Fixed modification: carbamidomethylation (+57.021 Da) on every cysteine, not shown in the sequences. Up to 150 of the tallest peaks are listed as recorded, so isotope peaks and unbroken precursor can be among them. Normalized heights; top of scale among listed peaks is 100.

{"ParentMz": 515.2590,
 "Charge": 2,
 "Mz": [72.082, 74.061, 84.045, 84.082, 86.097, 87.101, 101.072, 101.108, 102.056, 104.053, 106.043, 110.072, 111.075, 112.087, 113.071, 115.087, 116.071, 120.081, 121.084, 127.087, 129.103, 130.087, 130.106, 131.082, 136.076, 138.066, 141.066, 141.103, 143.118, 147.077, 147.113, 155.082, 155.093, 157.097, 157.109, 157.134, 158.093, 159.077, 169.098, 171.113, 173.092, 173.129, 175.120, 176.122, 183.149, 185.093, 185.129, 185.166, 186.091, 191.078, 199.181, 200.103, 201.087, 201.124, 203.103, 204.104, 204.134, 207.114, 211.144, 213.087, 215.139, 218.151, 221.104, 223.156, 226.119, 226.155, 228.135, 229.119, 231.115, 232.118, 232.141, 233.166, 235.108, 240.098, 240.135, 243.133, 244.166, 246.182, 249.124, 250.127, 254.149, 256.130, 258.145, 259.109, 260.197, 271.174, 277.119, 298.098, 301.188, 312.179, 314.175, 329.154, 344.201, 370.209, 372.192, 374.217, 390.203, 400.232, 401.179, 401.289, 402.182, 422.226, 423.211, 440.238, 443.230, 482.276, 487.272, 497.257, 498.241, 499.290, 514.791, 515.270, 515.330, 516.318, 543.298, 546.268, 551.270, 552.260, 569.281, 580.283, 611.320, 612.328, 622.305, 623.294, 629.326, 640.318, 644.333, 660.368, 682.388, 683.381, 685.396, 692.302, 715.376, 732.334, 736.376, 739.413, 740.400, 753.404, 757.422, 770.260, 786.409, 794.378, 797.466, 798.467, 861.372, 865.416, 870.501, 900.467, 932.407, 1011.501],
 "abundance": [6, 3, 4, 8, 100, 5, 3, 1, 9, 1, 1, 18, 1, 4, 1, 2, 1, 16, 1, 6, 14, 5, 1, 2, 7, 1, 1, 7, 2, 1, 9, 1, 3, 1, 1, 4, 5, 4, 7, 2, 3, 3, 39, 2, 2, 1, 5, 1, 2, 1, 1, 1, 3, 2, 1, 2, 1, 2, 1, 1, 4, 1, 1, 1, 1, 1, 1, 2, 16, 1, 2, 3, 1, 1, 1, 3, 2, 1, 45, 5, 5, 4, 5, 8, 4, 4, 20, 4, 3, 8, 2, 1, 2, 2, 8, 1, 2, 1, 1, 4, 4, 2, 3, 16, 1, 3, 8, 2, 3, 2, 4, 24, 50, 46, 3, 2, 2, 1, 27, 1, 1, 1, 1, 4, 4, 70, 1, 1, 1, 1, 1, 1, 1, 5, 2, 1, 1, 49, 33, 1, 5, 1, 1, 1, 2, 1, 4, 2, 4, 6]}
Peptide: EFLAEQHR [very strong]
PTMs: none | Chemical formula: C45H68N14O14 | Matched intensity: 53% | Protein: Threonine synthase (thrC1, A0ABY3YSP5) | Protein positions: 343-350 | Species: Streptomyces rimosus
Peaks accounted for: 86.10: immonium L/I, 640.32: y5, 753.40: y6, 249.12: a2, 175.12: y1, 569.28: y4, 277.12: b2, 110.07: immonium H, 440.24: y3, 120.08: immonium F, 102.06: a1, 372.19: b3-18, 312.18: y2, 259.11: b2-18, 185.13: int(LA), 250.13: a2 M+1, 158.09: y1-17, 87.10: immonium L/I M+1, 623.29: y5-17, 112.09: immonium R-17, 157.13: int(LA-28), 84.05: immonium E-18, 201.09: int(AE), 101.07: immonium Q, 173.09: int(AE-28), 423.21: y3-17, 736.38: y6-17, 551.27: y4-18, 390.20: b3, 176.12: y1 M+1, 900.47: y7, 314.18: int(LAE), 422.23: y3-18, 622.31: y5-18, 443.23: b4-18, 157.11: y1-18, 111.08: immonium H M+1, 121.08: immonium F M+1

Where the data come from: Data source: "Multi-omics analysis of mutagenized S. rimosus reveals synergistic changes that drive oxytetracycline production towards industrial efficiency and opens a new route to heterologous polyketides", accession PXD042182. The sample under study is from Streptomyces rimosus subsp. rimosus. Digestion protease: trypsin. Instrument of acquisition: Q Exactive HF. Fragments with a clear isotope pattern were recalculated as singly charged ions.